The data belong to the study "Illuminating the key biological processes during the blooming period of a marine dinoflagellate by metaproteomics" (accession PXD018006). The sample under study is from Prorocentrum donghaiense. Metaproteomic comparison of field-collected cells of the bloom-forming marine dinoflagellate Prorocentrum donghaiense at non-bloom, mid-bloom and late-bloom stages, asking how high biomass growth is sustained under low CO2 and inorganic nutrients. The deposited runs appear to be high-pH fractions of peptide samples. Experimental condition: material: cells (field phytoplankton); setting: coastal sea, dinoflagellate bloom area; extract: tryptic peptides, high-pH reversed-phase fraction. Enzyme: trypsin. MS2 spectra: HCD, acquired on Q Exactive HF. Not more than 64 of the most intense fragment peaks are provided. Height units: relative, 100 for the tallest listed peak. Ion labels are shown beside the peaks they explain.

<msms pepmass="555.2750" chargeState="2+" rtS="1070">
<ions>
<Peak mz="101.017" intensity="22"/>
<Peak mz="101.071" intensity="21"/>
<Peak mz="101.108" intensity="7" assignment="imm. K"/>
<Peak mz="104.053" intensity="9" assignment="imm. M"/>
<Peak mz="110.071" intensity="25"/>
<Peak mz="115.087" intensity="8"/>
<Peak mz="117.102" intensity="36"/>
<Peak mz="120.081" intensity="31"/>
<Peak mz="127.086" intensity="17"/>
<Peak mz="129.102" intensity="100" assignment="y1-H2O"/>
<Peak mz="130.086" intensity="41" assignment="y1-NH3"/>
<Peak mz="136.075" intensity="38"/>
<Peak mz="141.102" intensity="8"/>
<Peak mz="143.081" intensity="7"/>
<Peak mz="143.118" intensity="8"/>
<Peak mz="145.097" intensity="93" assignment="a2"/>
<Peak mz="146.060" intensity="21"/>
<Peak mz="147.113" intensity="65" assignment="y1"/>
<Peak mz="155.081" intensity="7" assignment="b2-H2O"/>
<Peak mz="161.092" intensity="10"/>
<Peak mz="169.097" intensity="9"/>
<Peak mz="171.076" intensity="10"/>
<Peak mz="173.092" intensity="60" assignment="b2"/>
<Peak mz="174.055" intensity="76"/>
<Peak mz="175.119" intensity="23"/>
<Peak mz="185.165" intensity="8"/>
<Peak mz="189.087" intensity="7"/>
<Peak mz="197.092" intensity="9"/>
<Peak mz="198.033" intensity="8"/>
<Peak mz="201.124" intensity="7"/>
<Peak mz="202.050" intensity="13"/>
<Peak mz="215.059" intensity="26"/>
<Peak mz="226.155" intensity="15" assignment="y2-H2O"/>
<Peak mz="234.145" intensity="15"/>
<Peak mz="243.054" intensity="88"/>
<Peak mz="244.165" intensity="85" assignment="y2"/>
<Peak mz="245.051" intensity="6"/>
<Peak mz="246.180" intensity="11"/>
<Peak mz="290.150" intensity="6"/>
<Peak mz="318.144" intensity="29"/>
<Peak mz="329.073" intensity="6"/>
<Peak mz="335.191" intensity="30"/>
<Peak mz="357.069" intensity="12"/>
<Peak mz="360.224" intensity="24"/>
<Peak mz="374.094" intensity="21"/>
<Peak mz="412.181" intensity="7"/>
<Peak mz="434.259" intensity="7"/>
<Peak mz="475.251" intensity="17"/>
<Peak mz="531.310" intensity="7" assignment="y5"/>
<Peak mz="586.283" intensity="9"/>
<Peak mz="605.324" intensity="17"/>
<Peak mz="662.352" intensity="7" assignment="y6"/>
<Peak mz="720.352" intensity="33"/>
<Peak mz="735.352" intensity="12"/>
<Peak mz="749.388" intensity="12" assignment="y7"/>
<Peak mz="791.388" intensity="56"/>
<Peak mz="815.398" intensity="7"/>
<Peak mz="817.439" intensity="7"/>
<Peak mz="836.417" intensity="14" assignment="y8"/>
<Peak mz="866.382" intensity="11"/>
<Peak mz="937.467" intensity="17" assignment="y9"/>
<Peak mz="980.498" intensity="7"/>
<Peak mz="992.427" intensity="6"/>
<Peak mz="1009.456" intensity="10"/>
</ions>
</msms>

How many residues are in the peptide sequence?
Its length is 11 residues.

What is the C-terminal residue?
Lysine, symbol K.

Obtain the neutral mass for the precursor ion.
Computed: 1108.535 Da. Method: (m/z − 1.00728) × 2.

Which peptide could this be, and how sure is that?
TATSSMTSVPK
Probability: 99%

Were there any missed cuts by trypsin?
None were missed.

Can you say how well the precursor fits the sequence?
Expected m/z 555.2790; deviation -7.2 ppm.